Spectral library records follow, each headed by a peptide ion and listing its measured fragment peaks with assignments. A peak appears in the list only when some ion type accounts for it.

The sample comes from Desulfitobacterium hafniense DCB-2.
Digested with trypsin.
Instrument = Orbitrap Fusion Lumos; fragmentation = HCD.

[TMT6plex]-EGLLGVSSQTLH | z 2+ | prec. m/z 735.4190
* m/z:101.072 h:4 annotation:Imm-Q
* m/z:110.072 h:73 annotation:Imm-H
* m/z:156.078 h:100 annotation:y(1)
* m/z:212.104 h:5 annotation:int QT-H2O
* m/z:216.100 h:4 annotation:int SQ
* m/z:230.116 h:3 annotation:int QT
* m/z:230.172 h:45 annotation:cleaved tag
* m/z:251.153 h:8 annotation:y(2)-H2O
* m/z:269.163 h:11 annotation:y(2)
* m/z:331.221 h:6 annotation:a(1)
* m/z:341.220 h:4 annotation:int GLLG
* m/z:359.217 h:9 annotation:b(1)
* m/z:416.240 h:12 annotation:b(2)
* m/z:501.329 h:14 annotation:a(3)
* m/z:529.324 h:37 annotation:b(3)
* m/z:614.415 h:6 annotation:a(4)
* m/z:642.409 h:27 annotation:b(4)
* m/z:699.431 h:67 annotation:b(5)
* m/z:770.505 h:19 annotation:a(6)
* m/z:798.501 h:39 annotation:b(6)
* m/z:867.522 h:6 annotation:b(7)-H2O
* m/z:885.534 h:19 annotation:b(7)
* m/z:954.559 h:11 annotation:b(8)-H2O
* m/z:972.565 h:9 annotation:b(8)
* m/z:1072.632 h:8 annotation:a(9)
* m/z:1082.617 h:5 annotation:b(9)-H2O
* m/z:1100.626 h:21 annotation:b(9)
* m/z:1173.680 h:4 annotation:a(10)
* m/z:1183.667 h:12 annotation:b(10)-H2O
* m/z:1201.678 h:13 annotation:b(10)
Confidence: very high

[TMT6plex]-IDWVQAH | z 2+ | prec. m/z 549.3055
* m/z:101.072 h:5 annotation:Imm-Q
* m/z:110.072 h:39 annotation:Imm-H
* m/z:156.078 h:89 annotation:y(1)
* m/z:159.093 h:5 annotation:Imm-W
* m/z:200.105 h:1 annotation:int QA
* m/z:209.105 h:9 annotation:y(2)-H2O
* m/z:227.116 h:22 annotation:y(2)
* m/z:228.137 h:2 annotation:int VQ
* m/z:230.173 h:18 annotation:cleaved tag
* m/z:274.121 h:1 annotation:int DW-CO
* m/z:302.117 h:3 annotation:int DW
* m/z:315.263 h:8 annotation:a(1)
* m/z:337.165 h:3 annotation:y(3)-H2O
* m/z:338.149 h:8 annotation:y(3)-NH3
* m/z:343.258 h:11 annotation:b(1)
* m/z:355.176 h:2 annotation:y(3)
* m/z:401.186 h:1 annotation:int DWV
* m/z:454.246 h:1 annotation:y(4)
* m/z:458.286 h:100 annotation:b(2)
* m/z:540.794 h:1 annotation:p-NH3^2+
* m/z:616.372 h:22 annotation:a(3)
* m/z:644.367 h:84 annotation:b(3)
* m/z:715.441 h:16 annotation:a(4)
* m/z:743.437 h:49 annotation:b(4)
* m/z:843.501 h:10 annotation:a(5)
* m/z:871.496 h:33 annotation:b(5)
* m/z:914.538 h:3 annotation:a(6)
* m/z:942.534 h:6 annotation:b(6)
Confidence: very high

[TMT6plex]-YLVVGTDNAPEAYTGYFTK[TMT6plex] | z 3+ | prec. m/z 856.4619
* m/z:120.082 h:12 annotation:Imm-F
* m/z:136.077 h:24 annotation:Imm-Y
* m/z:230.172 h:100 annotation:cleaved tag
* m/z:298.142 h:15 annotation:int APE
* m/z:376.279 h:53 annotation:y(1)
* m/z:393.236 h:21 annotation:b(1)
* m/z:477.327 h:26 annotation:y(2)
* m/z:506.322 h:26 annotation:b(2)
* m/z:605.391 h:46 annotation:b(3)
* m/z:624.397 h:25 annotation:y(3)
* m/z:676.466 h:7 annotation:a(4)
* m/z:704.460 h:33 annotation:b(4)
* m/z:761.483 h:10 annotation:b(5)
* m/z:844.484 h:18 annotation:y(5)
* m/z:945.534 h:22 annotation:y(6)
* m/z:977.558 h:20 annotation:b(7)
* m/z:1091.604 h:15 annotation:b(8)
* m/z:1108.593 h:9 annotation:y(7)
* m/z:1162.638 h:18 annotation:b(9)
Confidence: very high

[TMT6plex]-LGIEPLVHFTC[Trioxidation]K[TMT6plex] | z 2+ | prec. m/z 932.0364
* m/z:110.072 h:3 annotation:Imm-H
* m/z:230.172 h:32 annotation:cleaved tag
* m/z:285.138 h:2 annotation:int HF
* m/z:315.262 h:4 annotation:a(1)
* m/z:343.257 h:10 annotation:b(1)
* m/z:376.279 h:100 annotation:y(1)
* m/z:386.185 h:2 annotation:int HFT
* m/z:400.279 h:14 annotation:b(2)
* m/z:485.368 h:8 annotation:a(3)
* m/z:509.262 h:3 annotation:y(2)-H2O
* m/z:513.364 h:10 annotation:b(3)
* m/z:527.273 h:8 annotation:y(2)
* m/z:594.347 h:2 annotation:int PLVHF
* m/z:614.411 h:8 annotation:a(4)
* m/z:628.321 h:5 annotation:y(3)
* m/z:642.407 h:29 annotation:b(4)
* m/z:695.392 h:3 annotation:int PLVHFT
* m/z:739.460 h:10 annotation:b(5)
* m/z:775.393 h:2 annotation:y(4)
* m/z:824.550 h:11 annotation:a(6)
* m/z:852.545 h:23 annotation:b(6)
* m/z:912.450 h:6 annotation:y(5)
* m/z:923.619 h:8 annotation:a(7)
* m/z:951.613 h:21 annotation:b(7)
* m/z:1060.680 h:4 annotation:a(8)
* m/z:1088.673 h:13 annotation:b(8)
* m/z:1207.743 h:4 annotation:a(9)
* m/z:1221.656 h:2 annotation:y(8)
* m/z:1235.741 h:4 annotation:b(9)
* m/z:1318.776 h:3 annotation:b(10)-H2O
* m/z:1336.799 h:3 annotation:b(10)
Confidence: high

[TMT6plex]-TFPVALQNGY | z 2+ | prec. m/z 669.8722
* m/z:101.072 h:12 annotation:Imm-Q
* m/z:120.082 h:10 annotation:Imm-F
* m/z:136.077 h:23 annotation:Imm-Y
* m/z:182.083 h:9 annotation:y(1)
* m/z:230.172 h:55 annotation:cleaved tag
* m/z:239.105 h:6 annotation:y(2)
* m/z:268.168 h:6 annotation:int PVA
* m/z:331.221 h:38 annotation:b(1)
* m/z:450.296 h:16 annotation:a(2)
* m/z:460.280 h:9 annotation:b(2)-H2O
* m/z:478.291 h:84 annotation:b(2)
* m/z:575.344 h:14 annotation:b(3)
* m/z:646.420 h:22 annotation:a(4)
* m/z:674.413 h:82 annotation:b(4)
* m/z:717.458 h:20 annotation:a(5)
* m/z:745.451 h:100 annotation:b(5)
* m/z:858.536 h:26 annotation:b(6)
* m/z:986.596 h:7 annotation:b(7)
Confidence: very high